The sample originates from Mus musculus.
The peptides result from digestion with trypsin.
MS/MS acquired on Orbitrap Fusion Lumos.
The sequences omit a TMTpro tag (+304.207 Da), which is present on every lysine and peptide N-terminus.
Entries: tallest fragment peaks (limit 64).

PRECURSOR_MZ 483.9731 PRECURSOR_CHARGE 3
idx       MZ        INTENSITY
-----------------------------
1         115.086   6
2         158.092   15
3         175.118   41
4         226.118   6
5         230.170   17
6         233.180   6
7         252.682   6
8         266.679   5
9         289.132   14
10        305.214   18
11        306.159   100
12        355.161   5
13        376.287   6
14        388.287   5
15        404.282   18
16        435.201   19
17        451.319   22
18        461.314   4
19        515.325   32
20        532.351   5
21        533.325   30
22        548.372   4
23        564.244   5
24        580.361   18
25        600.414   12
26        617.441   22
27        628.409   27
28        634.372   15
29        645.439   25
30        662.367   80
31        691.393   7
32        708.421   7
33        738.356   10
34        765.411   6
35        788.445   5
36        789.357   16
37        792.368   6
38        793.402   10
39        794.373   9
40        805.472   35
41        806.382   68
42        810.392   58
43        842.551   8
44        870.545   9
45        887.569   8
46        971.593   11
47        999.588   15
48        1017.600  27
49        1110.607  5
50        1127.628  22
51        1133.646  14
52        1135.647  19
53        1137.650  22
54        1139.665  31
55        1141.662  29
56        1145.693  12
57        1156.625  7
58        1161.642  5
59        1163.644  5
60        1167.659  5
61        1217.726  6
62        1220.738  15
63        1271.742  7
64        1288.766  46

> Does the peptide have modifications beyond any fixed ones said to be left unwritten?
Modifications to report: none.

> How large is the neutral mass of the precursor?
The value is 1448.897 Da, the product of (m/z − 1.00728) and 3.

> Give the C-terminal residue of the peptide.
It is lysine (K).

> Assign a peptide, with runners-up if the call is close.
RAIPQEK
Confidence: probable
Also possible: nothing close

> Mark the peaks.
b2^2+ = 266.679; intact tag = 305.214; internal PQE = 355.161; y1 = 451.319; b1 = 461.314; b2-NH3 = 515.325; b2 = 532.351; y2 = 580.361; a3 = 617.441; b3-NH3 = 628.409; b3 = 645.439; y3-NH3 = 691.393; y3 = 708.421; y4-NH3 = 788.445; y4 = 805.472; a5 = 842.551; b5 = 870.545; a6 = 971.593; b6 = 999.588

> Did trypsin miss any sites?
1 missed: after R1.

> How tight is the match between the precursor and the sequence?
The deviation from the calculated m/z of 483.9726 is +1.0 ppm.

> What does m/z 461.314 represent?
The peak at m/z 461.314 is assigned to b1, which represents the first residue (R), charge 1+.

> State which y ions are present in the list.
y1, y2, y3 and y4.